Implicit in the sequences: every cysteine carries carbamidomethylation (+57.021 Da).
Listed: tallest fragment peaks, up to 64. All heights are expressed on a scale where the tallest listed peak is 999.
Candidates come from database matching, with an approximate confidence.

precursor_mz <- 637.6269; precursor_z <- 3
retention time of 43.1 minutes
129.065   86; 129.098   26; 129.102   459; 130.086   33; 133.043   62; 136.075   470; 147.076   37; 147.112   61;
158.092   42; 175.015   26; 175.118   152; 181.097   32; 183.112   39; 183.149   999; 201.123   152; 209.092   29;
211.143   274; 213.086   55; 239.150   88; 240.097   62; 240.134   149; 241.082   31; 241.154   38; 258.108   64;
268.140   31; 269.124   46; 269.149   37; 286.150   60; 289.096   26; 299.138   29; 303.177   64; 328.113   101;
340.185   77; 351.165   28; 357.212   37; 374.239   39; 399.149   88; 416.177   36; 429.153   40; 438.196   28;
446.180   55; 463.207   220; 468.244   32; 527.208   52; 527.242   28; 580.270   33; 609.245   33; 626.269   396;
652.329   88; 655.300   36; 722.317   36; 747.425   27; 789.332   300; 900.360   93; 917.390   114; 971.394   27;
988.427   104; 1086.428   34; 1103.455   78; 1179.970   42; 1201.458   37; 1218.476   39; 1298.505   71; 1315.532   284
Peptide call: (+26.02)-ALEQKPDDAQYYCQR
Certainty: high, 90%
Runners-up: none close
PTMs: an acetaldehyde adduct on the N-terminus; Calculated monoisotopic mass: 1909.8629 Da; Explained intensity: 71%; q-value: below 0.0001; Protein match: Protein SGT1 homolog (SUGT1, Q9Y2Z0); Taxon: Homo sapiens
Identified fragments: 133.043 = imm C(cam), 136.075 = imm Y, 158.092 = y1-NH3, 175.118 = y1, 183.149 = a2, 211.143 = b2, 213.086 = int PD, 240.097 = int EQ-H2O, 258.108 = int EQ, 286.150 = y2-NH3, 289.096 = int CQ, 303.177 = y2, 328.113 = int PDD, 340.185 = b3, 399.149 = int PDDA, 446.180 = y3-NH3, 463.207 = y3, 468.244 = b4, 527.208 = int PDDAQ, 609.245 = y4-NH3, 626.269 = y4, 722.317 = y11++, 789.332 = y5, 900.360 = y6-NH3, 917.390 = y6, 971.394 = y7-NH3, 988.427 = y7, 1086.428 = y8-NH3, 1103.455 = y8, 1201.458 = y9-NH3, 1218.476 = y9, 1298.505 = y10-NH3, 1315.532 = y10

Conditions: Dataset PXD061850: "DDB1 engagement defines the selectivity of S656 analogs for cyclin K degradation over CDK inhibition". The biological source of the sample is Homo sapiens. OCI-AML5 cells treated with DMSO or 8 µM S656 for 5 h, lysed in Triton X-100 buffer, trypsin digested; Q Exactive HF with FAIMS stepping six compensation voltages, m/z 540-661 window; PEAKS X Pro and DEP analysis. Sample conditions: strain: OCI-AML5; material: cells. enzyme=trypsin. Note that the data were acquired on Q Exactive HF with HCD fragmentation.